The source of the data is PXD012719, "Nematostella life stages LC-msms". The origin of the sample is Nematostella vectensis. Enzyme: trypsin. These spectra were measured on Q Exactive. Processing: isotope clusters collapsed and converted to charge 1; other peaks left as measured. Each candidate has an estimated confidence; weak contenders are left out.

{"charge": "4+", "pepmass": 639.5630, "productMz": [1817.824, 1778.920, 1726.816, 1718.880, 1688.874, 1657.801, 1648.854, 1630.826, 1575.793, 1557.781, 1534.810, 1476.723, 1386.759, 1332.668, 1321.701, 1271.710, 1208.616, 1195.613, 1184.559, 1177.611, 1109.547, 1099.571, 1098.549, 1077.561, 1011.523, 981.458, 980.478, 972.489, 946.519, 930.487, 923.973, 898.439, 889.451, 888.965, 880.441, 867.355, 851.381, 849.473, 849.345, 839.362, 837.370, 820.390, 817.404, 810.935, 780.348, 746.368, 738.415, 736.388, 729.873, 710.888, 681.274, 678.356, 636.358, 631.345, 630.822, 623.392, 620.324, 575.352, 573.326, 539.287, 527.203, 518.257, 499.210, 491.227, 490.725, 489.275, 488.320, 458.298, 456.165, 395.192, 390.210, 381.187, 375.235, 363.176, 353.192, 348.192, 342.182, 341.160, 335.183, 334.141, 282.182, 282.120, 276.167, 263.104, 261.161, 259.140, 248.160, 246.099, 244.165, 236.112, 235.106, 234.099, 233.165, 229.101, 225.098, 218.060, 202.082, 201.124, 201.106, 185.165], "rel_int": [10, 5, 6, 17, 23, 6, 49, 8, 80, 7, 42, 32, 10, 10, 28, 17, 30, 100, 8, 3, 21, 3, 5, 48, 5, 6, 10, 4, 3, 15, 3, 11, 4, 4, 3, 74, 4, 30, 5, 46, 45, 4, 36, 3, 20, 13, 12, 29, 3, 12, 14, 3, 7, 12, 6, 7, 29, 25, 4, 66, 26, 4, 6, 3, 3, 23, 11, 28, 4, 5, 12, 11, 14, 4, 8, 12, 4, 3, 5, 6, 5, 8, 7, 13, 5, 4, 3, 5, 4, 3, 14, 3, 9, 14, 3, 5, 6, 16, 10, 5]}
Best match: C(+57.02)GTHAPGWIVGSHPSLC(+57.02)YSLVTR (very strong, 99%)
Modifications: carbamidomethylation on C1 and carbamidomethylation on C17
Formula: C112H171N33O32S2
Error: +0.8 ppm
Matched intensity: 39%
Bond coverage: 17 of 22
Protein match: UMOD/GP2/OIT3-like D8C domain-containing protein (NEMVEDRAFT_v1g8006, A7T5R6)
Order taken from the database: C1-G2, T3-H4, P6-G7, G11-S12, T22-R23
What each peak is: 218.06 = b2; 259.14 = y2-NH3; 276.17 = y2; 282.12 = int(GSH); 341.16 = int(PGW); 363.18 = int(HAPG); 375.24 = y3; 381.19 = int(VGSH); 456.17 = b4; 488.32 = y4; 490.73 = b9 2+; 491.23 = b9 2+ 13C; 499.21 = a5; 527.20 = b5; 575.35 = y5; 681.27 = b7; 738.42 = y6; 820.39 = b16-H2O 2+; 839.36 = a8; 849.35 = b8-H2O; 867.36 = b8; 880.44 = y7-H2O; 898.44 = y7; 1011.52 = y8; 1098.55 = y9; 1177.61 = y10-H2O; 1195.61 = y10; 1332.67 = y11; 1476.72 = y13; 1557.78 = y14-H2O; 1575.79 = y14; 1657.80 = b16; 1688.87 = y15; 1817.82 = b17